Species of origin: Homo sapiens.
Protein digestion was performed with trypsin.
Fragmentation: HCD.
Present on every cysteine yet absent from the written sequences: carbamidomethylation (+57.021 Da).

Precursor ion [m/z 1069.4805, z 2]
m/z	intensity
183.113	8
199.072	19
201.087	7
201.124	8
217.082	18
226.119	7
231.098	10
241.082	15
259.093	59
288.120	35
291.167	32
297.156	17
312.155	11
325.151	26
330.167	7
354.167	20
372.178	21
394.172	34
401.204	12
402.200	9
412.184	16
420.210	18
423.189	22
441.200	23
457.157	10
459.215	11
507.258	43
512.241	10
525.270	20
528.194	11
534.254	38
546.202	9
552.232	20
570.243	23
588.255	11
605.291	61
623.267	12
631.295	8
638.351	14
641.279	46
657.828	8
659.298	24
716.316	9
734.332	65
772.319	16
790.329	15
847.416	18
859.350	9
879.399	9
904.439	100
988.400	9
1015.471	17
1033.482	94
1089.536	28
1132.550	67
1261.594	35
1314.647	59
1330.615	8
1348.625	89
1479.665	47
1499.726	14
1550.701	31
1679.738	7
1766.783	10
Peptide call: EELSEAMSEVEGLEANEGSK 99%
Molecular formula: C86H140N22O39S; Explained intensity: 74%; Backbone bonds with an ion: 16 of 19; Protein match: Cytohesin-2 (CYTH2, Q99418); Residues: 38-57; Species: Homo sapiens; Stretches of unproven order: G18-K20
Peak labels:
904.44  y9
1033.48  y10
1348.63  y13
1132.55  y11
734.33  y7
605.29  y6
259.09  b2
1479.67  y14
641.28  b6-H2O
534.25  y5
1261.59  y12
288.12  int(SEA)
291.17  y3
1550.70  y15
441.20  b4-H2O
570.24  b5-H2O
372.18  b3
354.17  b3-H2O
199.07  int(SE-H2O)
847.42  y8
420.21  y4
217.08  int(SE)
1015.47  y10-H2O
772.32  b7-H2O
241.08  b2-H2O
790.33  b7
401.20  int(LSEA)
312.16  int(ELS-H2O)
588.26  b5
459.22  b4
231.10  a2
1766.78  y17
716.32  y7-H2O
402.20  y4-H2O
988.40  b9-H2O
859.35  b8-H2O
183.11  int(LS-H2O)
631.30  y12(2+)
201.12  int(LS)
1330.62  y13-H2O
330.17  int(ELS)
1679.74  y16
201.09  int(EA)